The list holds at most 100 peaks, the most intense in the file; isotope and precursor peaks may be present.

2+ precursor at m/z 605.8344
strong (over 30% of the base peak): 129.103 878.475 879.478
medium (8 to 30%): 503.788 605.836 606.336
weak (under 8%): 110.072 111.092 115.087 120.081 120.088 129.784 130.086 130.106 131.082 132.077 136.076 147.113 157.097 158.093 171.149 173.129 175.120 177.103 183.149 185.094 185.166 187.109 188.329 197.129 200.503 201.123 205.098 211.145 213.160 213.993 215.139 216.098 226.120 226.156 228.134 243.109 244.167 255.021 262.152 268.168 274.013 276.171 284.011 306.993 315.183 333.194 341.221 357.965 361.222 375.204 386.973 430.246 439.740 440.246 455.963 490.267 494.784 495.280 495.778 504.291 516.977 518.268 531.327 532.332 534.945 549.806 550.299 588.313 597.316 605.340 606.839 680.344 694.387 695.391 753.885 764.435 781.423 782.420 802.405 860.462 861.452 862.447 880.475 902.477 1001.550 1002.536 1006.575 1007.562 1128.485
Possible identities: {"GFKPSYGLVSR": 0.99}
Mods: none; Molecular formula: C56H87N15O15; Error: +3.0 ppm; Source protein: Glutamyl-tRNA(Gln) amidotransferase subunit A, mitochondrial (QRSL1, Q9H0R6); Taxon: Homo sapiens; Order taken from the database: G1-F2, G7-L8
Peaks accounted for:
m/z 120.081: imm(F)
m/z 136.076: imm(Y)
m/z 157.097: int(PS-CO)
m/z 158.093: y1-NH3+
m/z 175.120: y1+
m/z 177.103: a2+
m/z 185.094: int(PS)
m/z 185.166: int(LV-CO)
m/z 187.109: int(VS)
m/z 205.098: b2+
m/z 213.160: int(LV)
m/z 226.156: int(KP)
m/z 262.152: y2+
m/z 276.171: int(FK)
m/z 315.183: b3-H2O+
m/z 333.194: b3+
m/z 361.222: y3+
m/z 430.246: b4+
m/z 439.740: y8++
m/z 440.246: y8++ 13C
m/z 494.784: y9-H2O++
m/z 495.280: y9-NH3++
m/z 495.778: y9-NH3++ 13C
m/z 503.788: y9++
m/z 504.291: y9++ 13C
m/z 531.327: y5+
m/z 532.332: y5+ 13C
m/z 597.316: precursor-NH3++
m/z 605.836: precursor++
m/z 606.336: precursor++ 13C
m/z 606.839: precursor++ 13C2
m/z 680.344: b6+
m/z 694.387: y6+
m/z 695.391: y6+ 13C
m/z 781.423: y7+
m/z 782.420: y7+ 13C
m/z 860.462: y8-H2O+
m/z 861.452: y8-NH3+
m/z 878.475: y8+
m/z 879.478: y8+ 13C
m/z 880.475: y8+ 13C2
m/z 1006.575: y9+

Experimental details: Biological source: Homo sapiens. The method of fragmentation was HCD.